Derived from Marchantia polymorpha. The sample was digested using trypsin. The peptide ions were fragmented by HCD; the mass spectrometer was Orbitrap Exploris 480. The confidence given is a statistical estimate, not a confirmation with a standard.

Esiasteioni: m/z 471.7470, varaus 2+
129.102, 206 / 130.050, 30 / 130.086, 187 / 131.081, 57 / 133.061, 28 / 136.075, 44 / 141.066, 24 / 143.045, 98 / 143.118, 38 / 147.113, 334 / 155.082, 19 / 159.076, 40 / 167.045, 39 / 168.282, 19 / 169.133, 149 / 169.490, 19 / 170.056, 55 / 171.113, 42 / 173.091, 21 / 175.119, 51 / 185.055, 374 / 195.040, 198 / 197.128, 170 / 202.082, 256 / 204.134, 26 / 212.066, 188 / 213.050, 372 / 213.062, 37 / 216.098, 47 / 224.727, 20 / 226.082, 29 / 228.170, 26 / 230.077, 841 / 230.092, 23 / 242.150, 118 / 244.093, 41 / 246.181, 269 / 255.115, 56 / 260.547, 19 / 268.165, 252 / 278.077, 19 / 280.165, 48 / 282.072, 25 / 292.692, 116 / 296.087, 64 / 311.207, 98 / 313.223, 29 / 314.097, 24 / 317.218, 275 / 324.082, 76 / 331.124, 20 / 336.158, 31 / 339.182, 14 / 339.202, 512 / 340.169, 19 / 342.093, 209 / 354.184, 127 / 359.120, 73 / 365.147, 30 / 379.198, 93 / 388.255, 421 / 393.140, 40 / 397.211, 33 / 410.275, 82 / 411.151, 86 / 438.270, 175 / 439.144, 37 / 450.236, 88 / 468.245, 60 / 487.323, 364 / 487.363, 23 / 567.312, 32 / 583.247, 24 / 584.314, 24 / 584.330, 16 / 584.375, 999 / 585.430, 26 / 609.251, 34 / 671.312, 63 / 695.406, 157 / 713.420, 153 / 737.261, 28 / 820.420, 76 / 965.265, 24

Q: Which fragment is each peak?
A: 147.113 (y1), 246.181 (y2), 317.218 (y3), 388.255 (y4), 487.323 (y5), 584.375 (y6), 292.692 (y6++), 713.420 (y7), 230.077 (b2), 359.120 (b3), 129.102 (y1-H2O), 130.086 (y1-NH3), 228.170 (y2-H2O), 695.406 (y7-H2O), 212.066 (b2-H2O), 213.050 (b2-NH3), 342.093 (b3-NH3), 439.144 (b4-NH3), 609.251 (b6-NH3), 202.082 (a2), 331.124 (a3), 143.118 (internal VA-CO), 169.133 (internal PV-CO), 171.113 (internal VA), 197.128 (internal PV), 216.098 (internal NE-CO), 226.082 (internal NE-H2O), 242.150 (internal VAA), 244.093 (internal NE), 268.165 (internal PVA), 339.202 (internal PVAA), 438.270 (internal PVAAV)

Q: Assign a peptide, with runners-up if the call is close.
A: DNEPVAAVK
Certainty: near certain

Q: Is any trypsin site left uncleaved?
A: None present.

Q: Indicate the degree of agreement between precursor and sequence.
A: m/z (calc) = 471.7482; error = -2.5 ppm.

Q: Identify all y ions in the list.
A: y1, y2, y3, y4, y5, y6 and y7.